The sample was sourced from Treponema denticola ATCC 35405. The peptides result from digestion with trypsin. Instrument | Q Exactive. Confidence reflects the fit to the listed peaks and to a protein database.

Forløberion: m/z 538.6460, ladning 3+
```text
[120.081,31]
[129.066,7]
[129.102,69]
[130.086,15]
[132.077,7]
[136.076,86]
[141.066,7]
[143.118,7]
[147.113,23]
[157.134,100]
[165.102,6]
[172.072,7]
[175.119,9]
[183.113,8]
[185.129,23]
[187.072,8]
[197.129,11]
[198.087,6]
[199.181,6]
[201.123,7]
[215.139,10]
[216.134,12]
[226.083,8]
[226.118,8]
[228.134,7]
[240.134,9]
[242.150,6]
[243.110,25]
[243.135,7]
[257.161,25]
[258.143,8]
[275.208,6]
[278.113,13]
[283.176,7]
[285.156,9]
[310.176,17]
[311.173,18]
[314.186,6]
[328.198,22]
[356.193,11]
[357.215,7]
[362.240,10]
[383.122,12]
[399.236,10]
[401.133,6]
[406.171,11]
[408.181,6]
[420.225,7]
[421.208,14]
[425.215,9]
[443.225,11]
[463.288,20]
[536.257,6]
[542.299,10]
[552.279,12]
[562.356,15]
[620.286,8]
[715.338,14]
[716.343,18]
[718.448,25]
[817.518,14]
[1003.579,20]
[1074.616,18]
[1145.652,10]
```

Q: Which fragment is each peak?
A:
- 129.102: y1-H2O
- 130.086: y1-NH3
- 147.113: y1
- 157.134: a2
- 172.072: GGG internal
- 185.129: b2
- 228.134: LGG internal
- 242.150: b3
- 275.208: y2
- 285.156: LGGG internal
- 328.198: a5
- 356.193: b5
- 357.215: GVVT internal
- 362.240: y3
- 463.288: y4
- 562.356: y5
- 718.448: y7
- 817.518: y8
- 1003.579: y10
- 1074.616: y11
- 1145.652: y12

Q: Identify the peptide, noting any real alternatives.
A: ALGGGLAAGEVGVVTSKK - 99%